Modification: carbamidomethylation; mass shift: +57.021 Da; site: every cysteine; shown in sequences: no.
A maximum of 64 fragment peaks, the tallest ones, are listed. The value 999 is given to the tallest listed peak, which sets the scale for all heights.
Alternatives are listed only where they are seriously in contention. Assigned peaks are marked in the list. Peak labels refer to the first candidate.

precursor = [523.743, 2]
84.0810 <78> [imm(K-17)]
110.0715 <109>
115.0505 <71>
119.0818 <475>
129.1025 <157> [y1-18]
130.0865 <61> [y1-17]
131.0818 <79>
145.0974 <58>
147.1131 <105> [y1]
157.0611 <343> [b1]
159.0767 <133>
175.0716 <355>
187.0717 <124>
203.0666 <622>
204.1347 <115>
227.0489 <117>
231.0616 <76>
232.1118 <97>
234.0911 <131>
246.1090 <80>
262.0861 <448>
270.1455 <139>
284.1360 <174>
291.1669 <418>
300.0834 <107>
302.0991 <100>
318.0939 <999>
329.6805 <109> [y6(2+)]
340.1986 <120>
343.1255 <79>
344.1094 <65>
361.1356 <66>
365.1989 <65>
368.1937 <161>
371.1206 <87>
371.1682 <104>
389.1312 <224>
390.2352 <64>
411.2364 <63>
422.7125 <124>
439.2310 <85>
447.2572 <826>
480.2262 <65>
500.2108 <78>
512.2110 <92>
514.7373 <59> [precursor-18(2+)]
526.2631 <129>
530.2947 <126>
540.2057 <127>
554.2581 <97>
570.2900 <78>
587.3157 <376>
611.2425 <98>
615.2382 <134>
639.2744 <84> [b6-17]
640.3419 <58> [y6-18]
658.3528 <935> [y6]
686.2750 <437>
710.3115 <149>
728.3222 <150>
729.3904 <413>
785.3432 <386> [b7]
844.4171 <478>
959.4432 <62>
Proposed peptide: (+42.01)-NTMPGIEDK (prob. 0.98)
Modifications: acetylation on the N-terminus; Chemical formula: C43H71N11O17S; Calculated mass: 1045.4750 Da; Intensity explained: 19%; Bonds covered: 4 of 8; Residues whose order the peaks leave open: T2-M3, P4-E7

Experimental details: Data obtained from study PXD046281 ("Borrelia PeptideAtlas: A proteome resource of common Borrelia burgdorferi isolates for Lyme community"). The sample analysed here came from Borreliella burgdorferi. Recorded for this sample: run type: fraction series; strain: B31-5A4; extract: total proteome, high pH reversed-phase fractionation; fraction: fraction 3.